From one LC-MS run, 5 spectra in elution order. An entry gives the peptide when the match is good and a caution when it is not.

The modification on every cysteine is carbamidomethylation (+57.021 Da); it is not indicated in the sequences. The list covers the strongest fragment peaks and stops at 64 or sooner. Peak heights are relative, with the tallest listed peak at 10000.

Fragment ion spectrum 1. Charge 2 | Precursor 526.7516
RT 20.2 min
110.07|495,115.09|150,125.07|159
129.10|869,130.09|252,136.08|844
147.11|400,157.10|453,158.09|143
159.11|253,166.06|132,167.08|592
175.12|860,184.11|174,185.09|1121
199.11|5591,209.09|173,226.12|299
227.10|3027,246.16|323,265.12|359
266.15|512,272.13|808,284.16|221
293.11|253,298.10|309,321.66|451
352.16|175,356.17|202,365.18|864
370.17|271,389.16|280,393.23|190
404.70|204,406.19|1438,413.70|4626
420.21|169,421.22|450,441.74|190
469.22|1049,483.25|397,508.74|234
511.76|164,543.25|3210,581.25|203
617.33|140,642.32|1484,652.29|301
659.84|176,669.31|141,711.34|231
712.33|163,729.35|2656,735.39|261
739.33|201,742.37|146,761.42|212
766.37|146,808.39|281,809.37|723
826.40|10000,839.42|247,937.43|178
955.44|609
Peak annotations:
- 175.12: y1+ +R
- 246.16: y2+ +A
- 406.19: y3+ +C
- 543.25: y4+ +H
- 272.13: y4++
- 642.32: y5+ +V
- 321.66: y5++
- 729.35: y6+ +S
- 365.18: y6++
- 826.40: y7+ +P
- 413.70: y7++
- 955.44: y8+ +E
- 227.10: b2+ +PE
- 158.09: y1-NH3+
- 389.16: y3-NH3+
- 711.34: y6-H2O+
- 712.33: y6-NH3+
- 356.17: y6-H2O++
- 808.39: y7-H2O+
- 809.37: y7-NH3+
- 404.70: y7-H2O++
- 937.43: y8-H2O+
- 469.22: y8-H2O++
- 209.09: b2-H2O+
- 199.11: a2+
- 157.10: int(PS-CO)
- 167.08: int(PS-H2O)
- 185.09: int(PS)
- 266.15: int(PSV-H2O)
- 284.16: int(PSV)
- 298.10: int(HC)
- 421.22: int(PSVH)
- 581.25: int(PSVHC)
- 652.29: int(PSVHCA)
- 110.07: imm. H
Candidates: {"PEPSVHCAR": 0.99}
Modifications: only the fixed ones
Theoretical neutral mass: 1051.4869 Da
Bonds covered: 8 of 8

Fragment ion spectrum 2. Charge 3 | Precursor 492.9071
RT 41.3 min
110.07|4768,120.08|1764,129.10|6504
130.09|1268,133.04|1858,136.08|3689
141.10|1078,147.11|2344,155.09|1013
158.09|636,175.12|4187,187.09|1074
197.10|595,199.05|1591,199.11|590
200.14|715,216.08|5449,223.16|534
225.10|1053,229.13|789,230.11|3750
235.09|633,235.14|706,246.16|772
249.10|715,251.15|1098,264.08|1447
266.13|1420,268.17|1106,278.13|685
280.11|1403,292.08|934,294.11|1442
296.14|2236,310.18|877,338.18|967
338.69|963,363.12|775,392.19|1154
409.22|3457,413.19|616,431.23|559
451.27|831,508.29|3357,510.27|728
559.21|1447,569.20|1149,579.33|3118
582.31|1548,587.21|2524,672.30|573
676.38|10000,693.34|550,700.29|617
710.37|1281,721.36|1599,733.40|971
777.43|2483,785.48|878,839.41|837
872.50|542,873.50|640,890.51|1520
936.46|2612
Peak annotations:
- 175.12: y1+ +R
- 246.16: y2+ +A
- 409.22: y3+ +Y
- 508.29: y4+ +V
- 579.33: y5+ +A
- 676.38: y6+ +P
- 338.69: y6++
- 777.43: y7+ +T
- 890.51: y8+ +L
- 292.08: b2+ +CM
- 363.12: b3+ +A
- 587.21: b5+ +SH
- 294.11: b5++
- 700.29: b6+ +L
- 158.09: y1-NH3+
- 229.13: y2-NH3+
- 392.19: y3-NH3+
- 872.50: y8-H2O+
- 569.20: b5-H2O+
- 133.04: a1+
- 264.08: a2+
- 559.21: a5+
- 672.30: a6+
- 197.10: int(SH-CO)
- 199.11: int(TP)
- 223.16: int(HL-CO)
- 225.10: int(SH)
- 251.15: int(HL)
- 268.17: int(PAV)
- 278.13: int(ASH-H2O)
- 296.14: int(ASH)
- 338.18: int(SHL)
- 431.23: int(PAVY)
- 110.07: imm. H
- 136.08: imm. Y
Candidates: {"CMASHLTPAVYAR": 0.99}
Modifications: only the fixed ones
Theoretical neutral mass: 1475.7013 Da
Bonds covered: 10 of 12

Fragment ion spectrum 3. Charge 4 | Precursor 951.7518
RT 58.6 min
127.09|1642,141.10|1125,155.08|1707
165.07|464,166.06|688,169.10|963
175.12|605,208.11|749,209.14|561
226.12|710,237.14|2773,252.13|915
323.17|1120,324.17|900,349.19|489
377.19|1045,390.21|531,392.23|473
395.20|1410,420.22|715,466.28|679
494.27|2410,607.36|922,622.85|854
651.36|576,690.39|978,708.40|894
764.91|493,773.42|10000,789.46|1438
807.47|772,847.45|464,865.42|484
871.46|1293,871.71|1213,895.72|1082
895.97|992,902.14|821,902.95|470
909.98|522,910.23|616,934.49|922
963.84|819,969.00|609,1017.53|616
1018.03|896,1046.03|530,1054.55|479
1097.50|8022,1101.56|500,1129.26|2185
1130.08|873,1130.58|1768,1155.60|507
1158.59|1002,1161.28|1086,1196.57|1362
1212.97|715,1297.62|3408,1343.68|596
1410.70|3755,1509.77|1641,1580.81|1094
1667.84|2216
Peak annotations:
- 175.12: y1+ +R
- 622.85: y11++
- 651.36: y12++ +G
- 773.42: y14++ +PF
- 1161.28: y36+++
- 169.10: b2+ +AP
- 226.12: b3+ +G
- 323.17: b4+ +P
- 420.22: b5+ +P
- 1101.56: b14+
- 1130.08: b26++
- 764.91: y14-NH3++
- 208.11: b3-H2O+
- 141.10: a2+
- 392.23: a5+
- 252.13: int(PGP)
- 349.19: int(PGPP)
- 1130.58: b26++ isotope
Candidates: {"APGPPPAGSALGGAPPVPSRPGASPDPFGPPPQVPSRPNR": 0.60}
Probable co-eluting peptide: VHSAVITVPAYFNDSQR, 2+, precursor 952.49. Ions: b2+ 237.14, b3+ 324.17, y3+ 390.21, b4+ 395.20, b5+ 494.27, b6+ 607.36, b7+ 708.40, b8+ 807.47, y9+ 1097.50, y10+ 1196.57, y11+ 1297.62, y12+ 1410.70, y13+ 1509.77, y14+ 1580.81, y15+ 1667.84

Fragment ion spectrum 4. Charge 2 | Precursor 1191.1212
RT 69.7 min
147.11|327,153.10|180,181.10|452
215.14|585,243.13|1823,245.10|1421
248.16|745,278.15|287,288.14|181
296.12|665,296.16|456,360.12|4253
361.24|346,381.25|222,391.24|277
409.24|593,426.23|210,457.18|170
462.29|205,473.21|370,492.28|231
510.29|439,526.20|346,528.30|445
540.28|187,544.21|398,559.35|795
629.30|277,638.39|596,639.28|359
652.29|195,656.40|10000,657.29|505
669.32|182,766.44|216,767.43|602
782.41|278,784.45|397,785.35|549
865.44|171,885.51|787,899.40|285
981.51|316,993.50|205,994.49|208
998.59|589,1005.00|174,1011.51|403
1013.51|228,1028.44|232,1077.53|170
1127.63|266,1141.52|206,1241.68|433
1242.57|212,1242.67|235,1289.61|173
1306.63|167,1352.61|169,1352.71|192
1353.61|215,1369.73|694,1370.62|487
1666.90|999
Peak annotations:
- 147.11: y1+ +K
- 248.16: y2+ +T
- 361.24: y3+ +I
- 462.29: y4+ +T
- 559.35: y5+ +P
- 656.40: y6+ +P
- 784.45: y7+ +Q
- 885.51: y8+ +T
- 998.59: y9+ +L
- 1127.63: y10+ +E
- 1241.68: y11+ +N
- 1369.73: y12+ +Q
- 1666.90: y15+ +PSI
- 1013.51: y18++ +PM[Oxidation]D
- 243.13: b2+ +IE
- 638.39: y6-H2O+
- 766.44: y7-H2O+
- 767.43: y7-NH3+
- 1352.71: y12-NH3+
- 981.51: y18-CH4SO++
- 1005.00: y18-NH3++
- 994.49: b9-H2O+
- 215.14: a2+
- 245.10: int(PM[Oxidation])
- 278.15: int(PPT-H2O)
- 296.16: int(PPT)
- 360.12: int(PM[Oxidation]D)
- 409.24: int(PPTI)
- 426.23: int(PSIQ)
- 457.18: int(PM[Oxidation]DP)
- 473.21: int(IPM[Oxidation]D)
- 510.29: int(PPTIT)
- 540.28: int(PSIQN)
- 544.21: int(PM[Oxidation]DPS)
- 657.29: int(PM[Oxidation]DPSI)
- 669.32: int(PSIQNE)
Candidates: {"IEIPM[Oxidation]DPSIQNELTQPPTITK": 0.99}
Modifications: oxidation on M5
Theoretical neutral mass: 2380.2196 Da
Bonds covered: 15 of 20

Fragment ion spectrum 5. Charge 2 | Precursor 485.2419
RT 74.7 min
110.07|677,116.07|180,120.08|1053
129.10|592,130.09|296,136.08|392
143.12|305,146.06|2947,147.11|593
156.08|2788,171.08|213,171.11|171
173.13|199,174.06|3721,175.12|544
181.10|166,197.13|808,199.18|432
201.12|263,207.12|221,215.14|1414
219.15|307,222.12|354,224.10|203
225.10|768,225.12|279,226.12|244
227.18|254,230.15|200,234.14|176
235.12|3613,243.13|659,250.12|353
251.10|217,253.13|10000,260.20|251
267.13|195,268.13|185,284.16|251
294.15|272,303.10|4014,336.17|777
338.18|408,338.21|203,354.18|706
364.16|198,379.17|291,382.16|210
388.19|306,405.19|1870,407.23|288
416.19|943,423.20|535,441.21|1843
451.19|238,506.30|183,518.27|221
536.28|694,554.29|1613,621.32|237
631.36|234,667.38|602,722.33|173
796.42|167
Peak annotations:
- 156.08: y1+ +H
- 253.13: y2+ +P
- 354.18: y3+ +T
- 441.21: y4+ +S
- 554.29: y5+ +L
- 667.38: y6+ +L
- 796.42: y7+ +E
- 174.06: b1+ +[Acetyl]-M
- 303.10: b2+ +E
- 416.19: b3+ +L
- 235.12: y2-H2O+
- 336.17: y3-H2O+
- 423.20: y4-H2O+
- 536.28: y5-H2O+
- 146.06: a1+
- 388.19: a3+
- 173.13: int(LS-CO)
- 199.18: int(LL-CO)
- 201.12: int(LS)
- 215.14: int(EL-CO)
- 225.12: int(EL-H2O)
- 227.18: int(LL)
- 243.13: int(EL)
- 110.07: imm. H
Candidates: {"[Acetyl]-MELLSTPH": 0.99}
Modifications: acetylation on the N-terminus
Theoretical neutral mass: 968.4637 Da
Bonds covered: 7 of 7

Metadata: In terms of species, the sample is from Homo sapiens. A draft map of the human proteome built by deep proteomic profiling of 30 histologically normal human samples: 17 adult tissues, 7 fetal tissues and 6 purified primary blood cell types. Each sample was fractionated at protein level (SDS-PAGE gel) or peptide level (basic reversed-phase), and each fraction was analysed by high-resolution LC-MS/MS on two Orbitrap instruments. Experimental condition: clinical group: histologically normal; time: adult; material: frontal cortex; extract: basic reversed-phase peptide fractionation; method: basic reversed-phase fractionation, LTQ Orbitrap Elite; fraction: 12. Spectra were acquired by HCD fragmentation.